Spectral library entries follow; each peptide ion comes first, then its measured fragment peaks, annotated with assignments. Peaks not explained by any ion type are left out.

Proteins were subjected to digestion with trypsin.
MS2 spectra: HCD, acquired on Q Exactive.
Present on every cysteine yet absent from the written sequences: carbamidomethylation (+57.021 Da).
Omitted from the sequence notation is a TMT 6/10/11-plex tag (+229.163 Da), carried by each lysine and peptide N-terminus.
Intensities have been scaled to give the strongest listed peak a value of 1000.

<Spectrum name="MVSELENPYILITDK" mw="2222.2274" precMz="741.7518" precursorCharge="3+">
<mz>102.055 136.076 199.180 226.082 227.175 230.170 233.128 243.134 244.092 261.123 357.176 361.210 374.207 376.275 460.278 491.302 547.311 574.335 592.350 676.353 705.435 789.438 818.518 918.479 931.602 1004.526 1015.495 1032.522 1292.635</mz>
<ab>148 176 79 66 44 1000 381 44 99 188 38 57 70 747 88 227 51 59 551 331 299 239 287 350 92 40 50 585 38</ab>
<annotation>"immonium E" "immonium Y" "internal-IL-CO" "internal-EN-H2O" "internal-IL" "tag ion" "internal-PY-CO" "internal-EL" "internal-EN" "internal-PY" "internal-LEN" "b1" "internal-PYI" "y1" "b2" "y2" "b3" "y3-H2O" "y3" "b4" "y4" "b5" "y5" "b6" "y6" "a7" "b7-NH3" "b7" "b9"</annotation>
</Spectrum>
Posterior probability: 99%

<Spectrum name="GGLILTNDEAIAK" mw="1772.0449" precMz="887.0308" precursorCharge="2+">
<mz>230.170 259.197 287.191 316.218 344.213 376.276 429.302 447.313 457.297 542.388 560.396 570.381 631.435 683.464 760.478 784.515 875.500 898.554 989.542 1013.581 1014.586 1090.592 1142.623 1203.681 1213.665 1326.742</mz>
<ab>1000 24 27 24 157 422 169 281 372 65 111 337 84 197 95 63 30 33 20 77 78 112 83 111 107 59</ab>
<annotation>"tag ion" "a1" "b1" "a2" "b2" "y1" "a3" "y2" "b3" "y3-H2O" "y3" "b4" "y4" "b5" "y5" "b6" "y6" "b7" "y7" "b8" "b8 iso1" "y8" "b9" "y9" "b10" "b11"</annotation>
</Spectrum>
Posterior probability: 99%